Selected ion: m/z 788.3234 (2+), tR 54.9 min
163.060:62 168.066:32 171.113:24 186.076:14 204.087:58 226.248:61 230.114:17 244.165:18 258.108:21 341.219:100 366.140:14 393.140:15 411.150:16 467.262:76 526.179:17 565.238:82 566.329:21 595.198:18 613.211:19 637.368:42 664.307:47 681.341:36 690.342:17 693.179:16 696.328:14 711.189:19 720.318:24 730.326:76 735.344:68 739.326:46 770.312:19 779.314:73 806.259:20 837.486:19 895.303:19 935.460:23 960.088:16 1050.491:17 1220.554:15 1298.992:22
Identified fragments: {"244.165": "y2 +PK", "341.219": "y3 +P", "565.238": "y5 +GS(ph)", "664.307": "y6 +V", "735.344": "y7 +A", "935.460": "y9 +SL", "1050.491": "y10 +D", "258.108": "b2 +QE", "467.262": "y5-H3PO4", "566.329": "y6-H3PO4", "637.368": "y7-H3PO4", "837.486": "y9-H3PO4", "1220.554": "y12-H3PO4", "711.189": "b6-NH3", "895.303": "b8-NH3", "230.114": "a2", "739.326": "precursor-H3PO4(2+)", "779.314": "precursor-H2O(2+)", "171.113": "AV internal"}
Suggested sequence: QES(ph)TDSLAVGS(ph)PPK 80% or QEST(ph)DSLAVGS(ph)PPK 20%
The peaks do not settle the modification site.
Observed mass: 1574.632 Da

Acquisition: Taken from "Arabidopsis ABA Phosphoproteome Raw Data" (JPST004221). Material from Arabidopsis thaliana was analysed. The sample: strain: Col-0; genotype: wild type; material: shoot; treatment: abscisic acid (ABA); dose: 50 µM; time: 90 min; extract: phosphopeptide enrichment (HAMMOC). Proteins were digested with trypsin. Data were collected with HCD fragmentation on Q Exactive.